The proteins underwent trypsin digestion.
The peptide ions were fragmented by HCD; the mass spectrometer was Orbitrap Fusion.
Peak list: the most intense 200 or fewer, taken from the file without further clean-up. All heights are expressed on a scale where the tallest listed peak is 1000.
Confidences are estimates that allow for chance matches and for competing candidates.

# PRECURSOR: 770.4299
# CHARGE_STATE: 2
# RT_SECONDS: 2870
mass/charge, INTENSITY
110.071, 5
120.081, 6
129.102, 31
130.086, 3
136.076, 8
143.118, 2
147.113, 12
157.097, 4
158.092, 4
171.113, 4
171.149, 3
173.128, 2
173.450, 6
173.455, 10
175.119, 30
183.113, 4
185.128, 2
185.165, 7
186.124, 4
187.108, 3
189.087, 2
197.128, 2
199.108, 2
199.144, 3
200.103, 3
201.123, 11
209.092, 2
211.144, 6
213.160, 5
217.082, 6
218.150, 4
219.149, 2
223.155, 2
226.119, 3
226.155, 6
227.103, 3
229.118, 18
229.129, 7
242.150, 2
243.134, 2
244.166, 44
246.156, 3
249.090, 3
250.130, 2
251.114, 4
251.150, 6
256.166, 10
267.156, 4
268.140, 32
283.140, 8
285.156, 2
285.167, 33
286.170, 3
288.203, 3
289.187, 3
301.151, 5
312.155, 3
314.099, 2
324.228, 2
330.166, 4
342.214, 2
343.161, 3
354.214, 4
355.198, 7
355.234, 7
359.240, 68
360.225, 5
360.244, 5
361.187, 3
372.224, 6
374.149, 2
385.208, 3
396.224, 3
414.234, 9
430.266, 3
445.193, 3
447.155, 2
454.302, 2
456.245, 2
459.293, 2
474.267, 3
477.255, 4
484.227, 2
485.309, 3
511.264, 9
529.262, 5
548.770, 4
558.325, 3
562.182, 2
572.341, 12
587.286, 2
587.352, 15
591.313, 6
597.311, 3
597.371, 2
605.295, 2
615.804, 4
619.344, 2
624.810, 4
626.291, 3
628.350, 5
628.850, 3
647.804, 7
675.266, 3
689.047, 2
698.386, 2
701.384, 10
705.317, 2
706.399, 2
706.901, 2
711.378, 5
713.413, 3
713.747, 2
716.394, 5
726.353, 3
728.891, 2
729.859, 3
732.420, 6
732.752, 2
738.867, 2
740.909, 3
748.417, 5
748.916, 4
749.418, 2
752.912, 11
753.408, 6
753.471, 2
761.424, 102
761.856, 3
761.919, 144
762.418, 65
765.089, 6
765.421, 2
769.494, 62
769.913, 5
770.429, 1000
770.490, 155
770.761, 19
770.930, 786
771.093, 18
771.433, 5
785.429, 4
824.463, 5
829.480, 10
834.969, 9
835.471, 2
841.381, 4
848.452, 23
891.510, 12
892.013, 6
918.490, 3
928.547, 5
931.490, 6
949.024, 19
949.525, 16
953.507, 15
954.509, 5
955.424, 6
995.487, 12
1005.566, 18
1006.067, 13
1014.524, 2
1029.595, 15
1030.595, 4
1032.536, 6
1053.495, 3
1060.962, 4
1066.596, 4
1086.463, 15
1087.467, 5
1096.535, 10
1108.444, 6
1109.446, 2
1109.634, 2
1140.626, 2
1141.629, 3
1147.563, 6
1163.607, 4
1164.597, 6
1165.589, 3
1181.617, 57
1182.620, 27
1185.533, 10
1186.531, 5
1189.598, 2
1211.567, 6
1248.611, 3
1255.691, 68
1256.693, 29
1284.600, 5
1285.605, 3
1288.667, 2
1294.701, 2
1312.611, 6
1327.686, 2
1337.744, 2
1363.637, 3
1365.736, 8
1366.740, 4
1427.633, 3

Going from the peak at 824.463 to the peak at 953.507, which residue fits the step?
The two peaks differ by 129.044; this matches glutamate (E), residue mass 129.043.

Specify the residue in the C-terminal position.
Arginine [R].

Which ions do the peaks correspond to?
| m/z | ion |
|---|---|
| 175.119 | y1 |
| 246.156 | y2 |
| 359.240 | y3 |
| 474.267 | y4 |
| 587.352 | y5 |
| 716.394 | y6 |
| 829.480 | y7 |
| 928.547 | y8 |
| 1029.595 | y9 |
| 1255.691 | y11 |
| 628.350 | y11^2 |
| 706.399 | y12^2 |
| 285.167 | b2 |
| 511.264 | b4 |
| 711.378 | b6 |
| 824.463 | b7 |
| 953.507 | b8 |
| 477.255 | b8^2 |
| 1066.596 | b9 |
| 1181.617 | b10 |
| 591.313 | b10^2 |
| 1294.701 | b11 |
| 1365.736 | b12 |
| 158.092 | y1-17 |
| 229.129 | y2-17 |
| 342.214 | y3-17 |
| 698.386 | y6-18 |
| 1140.626 | y10-18 |
| 619.344 | y11-18^2 |
| 267.156 | b2-18 |
| 268.140 | b2-17 |
| 1163.607 | b10-18 |
| 1164.597 | b10-17 |
| 1337.744 | a12 |
| 761.424 | prec-18^2 |
| 761.919 | prec-17^2 |
| 770.429 | prec^2 |
| 173.128 | TV-28 internal |
| 183.113 | TV-18 internal |
| 185.128 | IA internal |
| 185.165 | VI-28 internal |
| 199.108 | PE-28 internal |
| 201.123 | TV internal |
| 209.092 | PE-18 internal |
| 213.160 | VI internal |
| 227.103 | PE internal |
| 243.134 | IE internal |
| 286.170 | b2 13C |
| 360.244 | y3 13C |
| 628.850 | y11^2 13C |
| 706.901 | y12^2 13C |
| 762.418 | prec-17^2 13C |
| 770.930 | prec^2 13C |
| 771.433 | prec^2 13C2 |
| 954.509 | b8 13C |
| 1030.595 | y9 13C |
| 1141.629 | y10-18 13C |
| 1182.620 | b10 13C |
| 1256.693 | y11 13C |
| 1366.740 | b12 13C |

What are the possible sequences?
QRPETVIELDIAR (very high)
Probable co-eluting peptide: LDTDTM(+15.99)FESLQPK/2 at m/z 770.87, with y1 147.113, b2 229.118, y2 244.166, b3 330.166, y3 372.224, b4 445.193, y4 485.309, y5 572.341, y6 701.384, y7 848.452, y8 995.487, y9 1096.535, y10 1211.567, y11 1312.611, y12 1427.633